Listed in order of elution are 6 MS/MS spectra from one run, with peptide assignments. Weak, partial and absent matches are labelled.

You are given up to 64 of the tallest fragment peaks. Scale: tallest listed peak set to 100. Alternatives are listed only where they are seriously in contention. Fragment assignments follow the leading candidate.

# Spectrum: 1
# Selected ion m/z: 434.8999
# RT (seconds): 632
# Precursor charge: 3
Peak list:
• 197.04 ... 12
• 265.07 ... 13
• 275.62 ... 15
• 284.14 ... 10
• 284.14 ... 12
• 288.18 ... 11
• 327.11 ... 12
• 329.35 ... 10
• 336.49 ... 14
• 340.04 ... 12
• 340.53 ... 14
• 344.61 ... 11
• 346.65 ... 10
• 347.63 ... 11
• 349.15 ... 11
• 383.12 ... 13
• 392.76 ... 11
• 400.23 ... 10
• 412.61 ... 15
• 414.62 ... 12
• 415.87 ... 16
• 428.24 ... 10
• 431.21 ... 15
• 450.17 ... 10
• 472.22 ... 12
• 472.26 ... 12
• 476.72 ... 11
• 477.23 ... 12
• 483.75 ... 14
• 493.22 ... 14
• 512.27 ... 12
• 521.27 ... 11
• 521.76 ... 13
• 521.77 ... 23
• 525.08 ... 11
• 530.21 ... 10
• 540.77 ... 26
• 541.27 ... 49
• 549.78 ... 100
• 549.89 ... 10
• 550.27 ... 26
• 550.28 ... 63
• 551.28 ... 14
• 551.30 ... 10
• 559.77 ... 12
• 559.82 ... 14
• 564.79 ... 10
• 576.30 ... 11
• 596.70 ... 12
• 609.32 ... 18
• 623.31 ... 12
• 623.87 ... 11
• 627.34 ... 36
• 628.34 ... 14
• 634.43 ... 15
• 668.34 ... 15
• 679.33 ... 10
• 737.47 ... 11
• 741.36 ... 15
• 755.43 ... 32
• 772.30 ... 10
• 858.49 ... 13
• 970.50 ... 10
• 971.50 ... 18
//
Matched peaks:
ion	m/z
y2	284.14
y3	431.21
y4	530.21
y5	627.34
y6	755.43
y9++	521.27
y10++	549.78
y11++	623.31
y5-H2O	609.32
y4-H2O or y9-H2O++	512.27
y5 13C	628.34
Putative peptide: GFGGQTKPVFHK
Probability correct: 0.99
Mods: none
Theoretical neutral mass: 1301.6881 Da

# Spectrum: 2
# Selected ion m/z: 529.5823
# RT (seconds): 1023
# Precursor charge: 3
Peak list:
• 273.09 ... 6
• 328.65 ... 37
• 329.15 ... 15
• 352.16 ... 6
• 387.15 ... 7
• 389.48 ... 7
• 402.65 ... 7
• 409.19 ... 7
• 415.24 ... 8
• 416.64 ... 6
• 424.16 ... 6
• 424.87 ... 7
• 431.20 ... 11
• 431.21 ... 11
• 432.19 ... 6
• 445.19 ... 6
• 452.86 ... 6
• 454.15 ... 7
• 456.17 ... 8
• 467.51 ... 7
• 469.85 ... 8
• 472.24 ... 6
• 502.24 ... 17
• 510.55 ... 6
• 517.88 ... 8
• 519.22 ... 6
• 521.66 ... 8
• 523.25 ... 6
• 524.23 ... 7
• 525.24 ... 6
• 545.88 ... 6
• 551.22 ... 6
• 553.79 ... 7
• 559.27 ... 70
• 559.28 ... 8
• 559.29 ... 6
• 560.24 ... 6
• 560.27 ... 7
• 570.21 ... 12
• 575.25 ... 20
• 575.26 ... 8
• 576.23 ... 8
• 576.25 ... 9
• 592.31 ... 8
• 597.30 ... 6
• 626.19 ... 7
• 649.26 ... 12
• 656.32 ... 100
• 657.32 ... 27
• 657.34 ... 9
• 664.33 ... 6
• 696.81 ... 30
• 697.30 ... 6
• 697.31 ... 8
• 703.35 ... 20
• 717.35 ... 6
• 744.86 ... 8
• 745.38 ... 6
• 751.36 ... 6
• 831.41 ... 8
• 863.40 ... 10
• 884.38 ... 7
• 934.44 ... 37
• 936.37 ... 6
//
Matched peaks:
ion	m/z
y5	575.25
y6	703.35
y7	831.41
y12++	696.81
b5	456.17
b6	570.21
b8	884.38
b12++	649.26
y2-NH3	273.09
Putative peptide: GHGGFNWQKGDLDR
Probability correct: 0.90
Mods: none
Theoretical neutral mass: 1585.7386 Da

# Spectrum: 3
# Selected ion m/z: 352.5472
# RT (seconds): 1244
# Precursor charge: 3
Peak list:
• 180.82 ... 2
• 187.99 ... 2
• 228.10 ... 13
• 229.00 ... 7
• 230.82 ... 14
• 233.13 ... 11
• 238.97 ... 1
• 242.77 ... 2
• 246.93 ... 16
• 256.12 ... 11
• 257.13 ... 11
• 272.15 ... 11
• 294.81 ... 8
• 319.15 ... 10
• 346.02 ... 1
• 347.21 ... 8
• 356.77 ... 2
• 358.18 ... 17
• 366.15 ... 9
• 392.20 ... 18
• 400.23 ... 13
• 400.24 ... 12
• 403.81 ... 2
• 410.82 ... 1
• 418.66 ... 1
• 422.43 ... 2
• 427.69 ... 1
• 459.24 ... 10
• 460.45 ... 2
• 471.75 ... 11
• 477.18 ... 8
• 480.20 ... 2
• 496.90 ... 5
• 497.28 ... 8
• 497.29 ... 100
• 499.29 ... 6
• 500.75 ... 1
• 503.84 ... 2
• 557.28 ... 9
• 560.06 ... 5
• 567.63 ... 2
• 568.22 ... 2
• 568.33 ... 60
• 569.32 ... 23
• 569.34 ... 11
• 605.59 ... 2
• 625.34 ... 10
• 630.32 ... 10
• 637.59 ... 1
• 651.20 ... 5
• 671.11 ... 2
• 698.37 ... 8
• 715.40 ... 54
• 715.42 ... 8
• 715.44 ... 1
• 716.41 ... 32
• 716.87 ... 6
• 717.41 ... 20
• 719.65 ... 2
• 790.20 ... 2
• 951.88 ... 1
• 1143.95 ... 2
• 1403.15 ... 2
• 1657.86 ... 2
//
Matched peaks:
ion	m/z
y2	272.15
y3	400.23
y4	497.29
y5	568.33
y6	715.40
y6++	358.18
y9++	471.75
b3	228.10
y6-NH3	698.37
y5 13C	569.32
Putative peptide: LGGIFAPKPR
Probability correct: 0.98
Mods: none
Theoretical neutral mass: 1054.6287 Da

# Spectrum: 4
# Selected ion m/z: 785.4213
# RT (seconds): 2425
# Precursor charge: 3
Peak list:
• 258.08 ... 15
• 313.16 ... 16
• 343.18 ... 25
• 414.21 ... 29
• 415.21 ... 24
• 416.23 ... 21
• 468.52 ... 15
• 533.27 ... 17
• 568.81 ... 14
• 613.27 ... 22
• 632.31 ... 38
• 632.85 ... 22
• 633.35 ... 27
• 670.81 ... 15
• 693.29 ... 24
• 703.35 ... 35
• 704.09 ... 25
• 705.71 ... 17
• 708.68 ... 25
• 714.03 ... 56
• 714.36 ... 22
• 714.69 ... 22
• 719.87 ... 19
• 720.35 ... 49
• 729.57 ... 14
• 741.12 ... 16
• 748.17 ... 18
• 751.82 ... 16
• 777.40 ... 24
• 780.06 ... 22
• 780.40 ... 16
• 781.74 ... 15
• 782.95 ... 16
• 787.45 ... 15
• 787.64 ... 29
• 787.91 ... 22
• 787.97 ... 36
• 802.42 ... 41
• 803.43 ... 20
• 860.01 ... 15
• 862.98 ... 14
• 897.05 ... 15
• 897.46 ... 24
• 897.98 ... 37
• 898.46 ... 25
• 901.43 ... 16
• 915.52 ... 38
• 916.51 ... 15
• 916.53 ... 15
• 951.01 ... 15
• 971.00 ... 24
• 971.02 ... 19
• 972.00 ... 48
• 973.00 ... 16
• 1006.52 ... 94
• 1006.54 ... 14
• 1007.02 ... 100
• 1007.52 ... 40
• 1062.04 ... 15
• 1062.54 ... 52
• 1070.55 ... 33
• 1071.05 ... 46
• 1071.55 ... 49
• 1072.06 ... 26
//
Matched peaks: nothing assigned
Putative peptide: none found

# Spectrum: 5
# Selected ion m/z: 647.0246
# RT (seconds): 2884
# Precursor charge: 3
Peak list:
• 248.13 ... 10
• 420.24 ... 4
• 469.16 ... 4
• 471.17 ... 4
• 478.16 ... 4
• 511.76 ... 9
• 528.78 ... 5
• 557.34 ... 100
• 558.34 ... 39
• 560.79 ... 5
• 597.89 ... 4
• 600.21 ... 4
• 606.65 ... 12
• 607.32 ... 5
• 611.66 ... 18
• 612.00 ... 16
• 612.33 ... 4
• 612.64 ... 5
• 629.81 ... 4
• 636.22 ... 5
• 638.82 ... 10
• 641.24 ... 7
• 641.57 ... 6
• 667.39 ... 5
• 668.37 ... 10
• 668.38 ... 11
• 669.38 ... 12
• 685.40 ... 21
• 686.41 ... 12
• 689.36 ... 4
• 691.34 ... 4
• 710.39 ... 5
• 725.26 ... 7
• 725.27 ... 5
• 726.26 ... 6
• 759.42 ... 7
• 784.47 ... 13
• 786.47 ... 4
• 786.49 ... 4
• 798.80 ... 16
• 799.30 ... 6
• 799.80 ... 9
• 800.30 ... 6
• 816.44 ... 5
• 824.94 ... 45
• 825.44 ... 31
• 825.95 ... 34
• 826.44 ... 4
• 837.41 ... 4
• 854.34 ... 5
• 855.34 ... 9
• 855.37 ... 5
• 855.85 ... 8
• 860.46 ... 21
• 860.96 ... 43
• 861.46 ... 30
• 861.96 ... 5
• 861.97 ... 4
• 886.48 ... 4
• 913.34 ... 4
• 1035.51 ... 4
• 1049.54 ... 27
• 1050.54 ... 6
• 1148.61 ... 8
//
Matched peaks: nothing assigned
Putative peptide: unknown

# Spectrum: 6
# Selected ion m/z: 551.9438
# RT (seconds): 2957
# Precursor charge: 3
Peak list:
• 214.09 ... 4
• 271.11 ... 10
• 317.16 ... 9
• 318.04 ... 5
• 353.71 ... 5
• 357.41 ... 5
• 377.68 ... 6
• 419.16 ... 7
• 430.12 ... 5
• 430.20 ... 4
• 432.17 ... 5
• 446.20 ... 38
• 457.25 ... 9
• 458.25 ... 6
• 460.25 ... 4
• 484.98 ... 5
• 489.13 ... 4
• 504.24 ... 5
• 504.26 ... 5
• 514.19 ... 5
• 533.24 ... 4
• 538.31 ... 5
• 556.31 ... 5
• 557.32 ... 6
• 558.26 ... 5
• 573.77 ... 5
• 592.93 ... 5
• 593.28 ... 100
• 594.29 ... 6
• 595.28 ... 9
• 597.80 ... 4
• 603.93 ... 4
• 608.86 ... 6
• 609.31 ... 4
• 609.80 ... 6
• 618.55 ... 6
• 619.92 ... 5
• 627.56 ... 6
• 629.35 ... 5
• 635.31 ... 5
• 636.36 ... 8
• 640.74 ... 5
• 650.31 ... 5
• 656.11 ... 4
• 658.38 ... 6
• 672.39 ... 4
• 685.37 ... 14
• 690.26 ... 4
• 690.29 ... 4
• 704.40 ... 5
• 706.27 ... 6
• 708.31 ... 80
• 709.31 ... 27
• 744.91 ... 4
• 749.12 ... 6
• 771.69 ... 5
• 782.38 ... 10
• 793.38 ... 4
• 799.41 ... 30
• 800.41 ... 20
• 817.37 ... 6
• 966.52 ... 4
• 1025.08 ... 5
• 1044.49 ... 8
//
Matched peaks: nothing assigned
Putative peptide: unassigned

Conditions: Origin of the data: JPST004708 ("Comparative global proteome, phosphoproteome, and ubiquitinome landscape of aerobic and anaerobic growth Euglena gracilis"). Sample: Euglena gracilis. The sample: strain: NIES-48; material: cells; treatment: anaerobic (sealed, dark, no shaking, 2 days); medium: nitrogen-free modified Cramer-Myers medium pH 3.5; extract: K-epsilon-GG ubiquitin remnant peptide enrichment; method: timsTOF HT, 60 min gradient, DDA. Digestion enzyme: trypsin. Fragment tolerance: 0.5 m/z.